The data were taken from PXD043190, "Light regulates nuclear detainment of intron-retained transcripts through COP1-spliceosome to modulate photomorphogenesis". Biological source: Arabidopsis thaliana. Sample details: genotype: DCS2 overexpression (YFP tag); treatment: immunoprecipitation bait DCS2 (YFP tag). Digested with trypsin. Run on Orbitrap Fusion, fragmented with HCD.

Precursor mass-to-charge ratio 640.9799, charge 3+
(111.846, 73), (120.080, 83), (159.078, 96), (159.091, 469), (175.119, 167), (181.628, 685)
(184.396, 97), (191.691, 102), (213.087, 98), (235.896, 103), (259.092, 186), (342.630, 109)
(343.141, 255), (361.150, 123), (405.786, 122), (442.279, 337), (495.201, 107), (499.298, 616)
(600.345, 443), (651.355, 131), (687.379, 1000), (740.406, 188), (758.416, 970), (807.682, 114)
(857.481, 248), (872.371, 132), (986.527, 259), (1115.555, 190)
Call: SSWATSSVEEVASTGPGIR (0.99)
Matched intensity: 71% | Bonds covered: 9 of 18 | Peptide ends: one end was not made by the enzyme | Residues whose order the peaks leave open: S1-W3, A4-E9, P16-I18
Peak identities:
159.08 → int AS
159.09 → immonium W
175.12 → y1+
259.09 → int EE
343.14 → b3-H2O+
361.15 → b3+
442.28 → y4+
499.30 → y5+
600.35 → y6+
687.38 → y7+
740.41 → y8-H2O+
758.42 → y8+
857.48 → y9+
986.53 → y10+